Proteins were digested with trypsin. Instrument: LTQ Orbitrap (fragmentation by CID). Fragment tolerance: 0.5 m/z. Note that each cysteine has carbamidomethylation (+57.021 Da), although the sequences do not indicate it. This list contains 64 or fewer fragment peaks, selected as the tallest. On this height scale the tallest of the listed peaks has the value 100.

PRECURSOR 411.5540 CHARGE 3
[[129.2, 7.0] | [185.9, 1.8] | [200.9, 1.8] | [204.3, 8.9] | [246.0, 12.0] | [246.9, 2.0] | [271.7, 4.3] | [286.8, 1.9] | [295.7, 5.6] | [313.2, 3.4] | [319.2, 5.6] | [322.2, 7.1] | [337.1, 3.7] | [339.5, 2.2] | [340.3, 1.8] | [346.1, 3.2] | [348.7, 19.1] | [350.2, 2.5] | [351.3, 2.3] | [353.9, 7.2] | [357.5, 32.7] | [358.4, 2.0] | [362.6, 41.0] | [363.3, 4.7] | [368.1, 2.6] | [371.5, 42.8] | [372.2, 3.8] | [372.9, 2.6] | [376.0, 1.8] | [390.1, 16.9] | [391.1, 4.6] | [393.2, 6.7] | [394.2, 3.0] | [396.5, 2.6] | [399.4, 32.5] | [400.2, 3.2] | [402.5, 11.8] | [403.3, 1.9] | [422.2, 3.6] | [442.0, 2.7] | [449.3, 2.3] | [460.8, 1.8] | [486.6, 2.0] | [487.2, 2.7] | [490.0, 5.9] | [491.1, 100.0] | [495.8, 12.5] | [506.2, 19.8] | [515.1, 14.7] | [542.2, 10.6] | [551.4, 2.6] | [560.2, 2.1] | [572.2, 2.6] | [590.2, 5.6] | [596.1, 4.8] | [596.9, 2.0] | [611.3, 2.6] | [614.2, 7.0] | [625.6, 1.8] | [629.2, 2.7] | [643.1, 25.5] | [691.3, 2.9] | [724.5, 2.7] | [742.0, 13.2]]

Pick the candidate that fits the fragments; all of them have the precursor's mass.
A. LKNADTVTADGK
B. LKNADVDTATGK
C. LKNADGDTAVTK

A
Series b and y, matched ions: 20 for A, 10 for B and 8 for C.

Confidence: 99%
Fragment assignments:
y5	491.1
b7²⁺	371.5
b7-H2O²⁺	362.6
b6	643.1
b10-H2O²⁺	506.2
y4	390.1
b10²⁺	515.1
y5²⁺	246.0
b5	542.2
y2	204.3
b6²⁺	322.2
y6²⁺	295.7
y6	590.2
y3	319.2
y4 13C	391.1
b8²⁺	422.2
y7²⁺	346.1
y7	691.3
y11²⁺	560.2